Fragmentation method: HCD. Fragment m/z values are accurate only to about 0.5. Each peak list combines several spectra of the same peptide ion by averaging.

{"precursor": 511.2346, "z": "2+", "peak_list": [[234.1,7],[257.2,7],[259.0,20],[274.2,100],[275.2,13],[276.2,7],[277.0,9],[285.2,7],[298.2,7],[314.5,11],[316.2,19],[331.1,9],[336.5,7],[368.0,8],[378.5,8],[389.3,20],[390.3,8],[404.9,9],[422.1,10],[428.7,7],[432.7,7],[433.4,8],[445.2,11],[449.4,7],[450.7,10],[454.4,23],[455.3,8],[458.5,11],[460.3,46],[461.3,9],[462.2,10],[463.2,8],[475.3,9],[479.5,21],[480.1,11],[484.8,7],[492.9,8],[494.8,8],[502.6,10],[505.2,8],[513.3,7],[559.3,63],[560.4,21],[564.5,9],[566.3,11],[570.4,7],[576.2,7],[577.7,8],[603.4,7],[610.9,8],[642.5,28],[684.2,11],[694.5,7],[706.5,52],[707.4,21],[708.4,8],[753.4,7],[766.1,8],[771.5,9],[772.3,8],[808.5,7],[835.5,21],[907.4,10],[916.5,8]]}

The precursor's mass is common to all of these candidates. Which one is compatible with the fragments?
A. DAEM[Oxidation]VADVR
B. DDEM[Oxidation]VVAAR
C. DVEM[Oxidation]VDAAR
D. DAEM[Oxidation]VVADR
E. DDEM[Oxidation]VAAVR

A, peptide DAEM[Oxidation]VADVR.

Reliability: 0.99
Identified fragments: 274.2 is y_2 | 389.3 is y_3 | 460.3 is y_4 | 559.3 is y_5 | 706.5 is y_6 | 835.5 is y_7 | 316.2 is b_3 | 257.2 is y_2-NH3 | 298.2 is b_3-H2O | 445.2 is b_4-H2O | 502.6 is prec-H2O^2 | 461.3 is y_4 13C | 560.4 is y_5 13C | 707.4 is y_6 13C